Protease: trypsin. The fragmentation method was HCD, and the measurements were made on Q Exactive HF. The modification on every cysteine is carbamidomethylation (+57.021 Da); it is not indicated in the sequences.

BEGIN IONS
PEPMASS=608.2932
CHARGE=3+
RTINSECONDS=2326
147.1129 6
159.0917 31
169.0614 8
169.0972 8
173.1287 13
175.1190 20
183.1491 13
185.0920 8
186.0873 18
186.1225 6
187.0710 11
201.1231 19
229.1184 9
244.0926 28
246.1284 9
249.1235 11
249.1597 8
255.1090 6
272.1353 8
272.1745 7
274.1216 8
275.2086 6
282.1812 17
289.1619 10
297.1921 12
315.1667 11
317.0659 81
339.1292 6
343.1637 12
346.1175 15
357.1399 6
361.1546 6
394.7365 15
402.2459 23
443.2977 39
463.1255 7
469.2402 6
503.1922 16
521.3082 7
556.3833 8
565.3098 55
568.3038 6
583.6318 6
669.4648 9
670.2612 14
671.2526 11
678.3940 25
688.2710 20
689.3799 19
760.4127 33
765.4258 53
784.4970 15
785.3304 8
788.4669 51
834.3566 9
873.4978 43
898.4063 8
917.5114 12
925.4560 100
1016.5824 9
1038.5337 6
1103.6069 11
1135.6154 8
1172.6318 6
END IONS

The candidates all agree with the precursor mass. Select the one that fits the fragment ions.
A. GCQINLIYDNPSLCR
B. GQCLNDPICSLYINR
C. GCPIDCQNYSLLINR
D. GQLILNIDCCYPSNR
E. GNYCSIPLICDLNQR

Answer: B, GQCLNDPICSLYINR. How many b and y ions does each candidate match? 2 for A, 14 for B, 3 for C, 3 for D and 1 for E.

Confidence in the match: 99%
Fragment annotation:
175.1190	y_1
289.1619	y_2
402.2459	y_3
565.3098	y_4
678.3940	y_5
765.4258	y_6
925.4560	y_7
1038.5337	y_8
568.3038	y_9++
186.0873	b_2
346.1175	b_3
688.2710	b_6
785.3304	b_7
898.4063	b_8
272.1353	y_2-NH3
169.0614	b_2-NH3
670.2612	b_6-H2O
343.1637	internal LND
361.1546	internal ICS
503.1922	internal CLND